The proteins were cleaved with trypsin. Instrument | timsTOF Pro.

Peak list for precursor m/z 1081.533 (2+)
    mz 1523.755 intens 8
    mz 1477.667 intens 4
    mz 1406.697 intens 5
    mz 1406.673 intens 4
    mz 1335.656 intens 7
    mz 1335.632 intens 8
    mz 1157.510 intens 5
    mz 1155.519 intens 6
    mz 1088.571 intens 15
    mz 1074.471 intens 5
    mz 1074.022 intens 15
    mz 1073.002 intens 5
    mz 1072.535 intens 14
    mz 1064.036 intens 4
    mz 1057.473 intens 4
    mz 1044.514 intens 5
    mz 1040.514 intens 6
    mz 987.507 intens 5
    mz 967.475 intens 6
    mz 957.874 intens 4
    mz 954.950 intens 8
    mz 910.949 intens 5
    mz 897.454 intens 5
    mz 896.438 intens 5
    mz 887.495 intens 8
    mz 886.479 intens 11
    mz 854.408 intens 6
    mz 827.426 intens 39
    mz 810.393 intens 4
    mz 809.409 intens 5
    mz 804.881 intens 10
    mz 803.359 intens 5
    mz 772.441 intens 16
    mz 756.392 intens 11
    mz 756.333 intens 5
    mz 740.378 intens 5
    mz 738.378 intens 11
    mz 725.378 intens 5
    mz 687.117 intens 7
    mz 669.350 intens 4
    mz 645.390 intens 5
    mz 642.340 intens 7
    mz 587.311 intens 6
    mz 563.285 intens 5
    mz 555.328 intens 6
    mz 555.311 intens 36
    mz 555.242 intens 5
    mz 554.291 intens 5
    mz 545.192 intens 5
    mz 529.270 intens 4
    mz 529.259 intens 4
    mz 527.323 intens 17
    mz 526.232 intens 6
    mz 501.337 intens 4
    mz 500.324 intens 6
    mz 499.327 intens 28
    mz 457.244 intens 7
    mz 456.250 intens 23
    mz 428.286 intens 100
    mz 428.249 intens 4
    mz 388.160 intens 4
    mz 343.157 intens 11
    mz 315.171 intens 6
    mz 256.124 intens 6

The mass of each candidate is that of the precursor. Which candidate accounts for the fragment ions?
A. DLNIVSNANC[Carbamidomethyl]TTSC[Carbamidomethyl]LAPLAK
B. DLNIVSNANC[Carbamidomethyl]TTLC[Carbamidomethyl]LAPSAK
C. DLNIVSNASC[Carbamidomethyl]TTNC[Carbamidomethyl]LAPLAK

Which one? C, DLNIVSNASC[Carbamidomethyl]TTNC[Carbamidomethyl]LAPLAK. The b and y ions that match come to 12 for A, 9 for B and 15 for C.

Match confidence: 99%
Annotated peaks: 315.171 is a(3), 343.157 is b(3), 428.249 is a(4), 428.286 is y(4), 456.250 is b(4), 499.327 is y(5), 555.311 is b(5), 642.340 is b(6), 738.378 is b(7)-H2O, 756.392 is b(7), 772.441 is y(7), 809.409 is b(8)-H2O, 810.393 is b(8)-NH3, 827.426 is b(8), 886.479 is y(8), 896.438 is b(9)-H2O, 967.475 is y(18) 2+, 1057.473 is b(10)-NH3, 1072.535 is precursor-H2O 2+, 1073.002 is precursor-NH3 2+, 1074.471 is b(10), 1088.571 is y(10), 1157.510 is b(11)-H2O, 1335.632 is y(12), 1406.673 is y(13)